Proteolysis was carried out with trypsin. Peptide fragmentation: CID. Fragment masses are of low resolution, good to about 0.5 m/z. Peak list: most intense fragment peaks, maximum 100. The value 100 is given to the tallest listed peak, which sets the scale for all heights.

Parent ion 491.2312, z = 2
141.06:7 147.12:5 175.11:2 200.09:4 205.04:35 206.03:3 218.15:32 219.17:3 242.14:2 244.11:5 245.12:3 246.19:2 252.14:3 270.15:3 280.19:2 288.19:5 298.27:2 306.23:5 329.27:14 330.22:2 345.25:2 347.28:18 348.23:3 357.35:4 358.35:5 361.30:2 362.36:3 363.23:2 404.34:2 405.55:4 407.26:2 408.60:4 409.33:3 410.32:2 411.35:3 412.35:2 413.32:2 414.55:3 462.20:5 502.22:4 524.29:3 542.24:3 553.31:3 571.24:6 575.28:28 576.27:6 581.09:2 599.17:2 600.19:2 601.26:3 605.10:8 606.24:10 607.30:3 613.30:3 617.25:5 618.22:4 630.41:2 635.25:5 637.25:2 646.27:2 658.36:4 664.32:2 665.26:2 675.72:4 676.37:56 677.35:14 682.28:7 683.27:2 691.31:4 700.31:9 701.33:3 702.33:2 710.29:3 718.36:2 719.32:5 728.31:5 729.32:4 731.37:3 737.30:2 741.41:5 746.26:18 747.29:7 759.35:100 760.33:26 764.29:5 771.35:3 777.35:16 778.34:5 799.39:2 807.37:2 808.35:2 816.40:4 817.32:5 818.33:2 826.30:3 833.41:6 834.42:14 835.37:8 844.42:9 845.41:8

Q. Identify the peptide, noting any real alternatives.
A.
#1 M[Oxidation]GTTLDEAK	almost certain, 99%

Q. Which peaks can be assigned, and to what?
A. {"147.12": "y1", "200.09": "y2-18", "205.04": "b2", "218.15": "y2", "329.27": "y3-18", "347.28": "y3", "407.26": "b4", "462.20": "y4", "502.22": "b5-18", "575.28": "y5", "576.27": "y5 iso1", "617.25": "b6-18", "635.25": "b6", "658.36": "y6-18", "676.37": "y6", "677.35": "y6 iso1", "746.26": "b7-18", "747.29": "b7-18 iso1", "759.35": "y7-18", "764.29": "b7", "777.35": "y7", "778.34": "y7 iso1", "816.40": "y8-18", "834.42": "y8"}

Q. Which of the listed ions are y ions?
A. y1, y2, y3, y4, y5, y6, y7 and y8.